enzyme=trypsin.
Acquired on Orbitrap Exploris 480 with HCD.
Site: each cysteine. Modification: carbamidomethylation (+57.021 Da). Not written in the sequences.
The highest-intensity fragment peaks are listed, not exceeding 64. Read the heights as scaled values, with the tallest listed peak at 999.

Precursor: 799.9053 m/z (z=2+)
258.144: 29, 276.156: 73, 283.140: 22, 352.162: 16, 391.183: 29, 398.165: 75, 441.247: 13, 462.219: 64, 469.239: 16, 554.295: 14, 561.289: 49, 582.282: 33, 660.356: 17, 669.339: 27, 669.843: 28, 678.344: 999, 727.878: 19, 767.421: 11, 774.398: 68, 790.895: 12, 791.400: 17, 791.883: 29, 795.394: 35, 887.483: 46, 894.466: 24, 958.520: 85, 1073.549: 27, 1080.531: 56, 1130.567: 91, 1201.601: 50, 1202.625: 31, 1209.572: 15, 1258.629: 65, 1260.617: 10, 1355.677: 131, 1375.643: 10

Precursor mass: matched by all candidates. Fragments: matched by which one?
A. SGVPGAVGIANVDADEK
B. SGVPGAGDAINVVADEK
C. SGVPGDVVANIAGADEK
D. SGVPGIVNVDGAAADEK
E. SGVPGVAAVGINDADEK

B, that is, SGVPGAGDAINVVADEK. Totals of matched b and y ions: 10 for A, 16 for B, 8 for C, 8 for D and 8 for E.

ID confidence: 99%
Labelled peaks: 276.156 y2 +EK; 391.183 y3 +D; 462.219 y4 +A; 561.289 y5 +V; 660.356 y6 +V; 774.398 y7 +N; 887.483 y8 +I; 958.520 y9 +A; 1073.549 y10 +D; 1130.567 y11 +G; 1201.601 y12 +A; 1258.629 y13 +G; 1355.677 y14 +P; 678.344 y14++; 727.878 y15++ +V; 469.239 b6; 258.144 y2-H2O; 669.339 y14-H2O++; 441.247 a6; 790.895 precursor-H2O++; 283.140 internal-PGAG; 398.165 internal-PGAGD; 669.843 y14-H2O++ iso1; 791.400 precursor-H2O++ iso1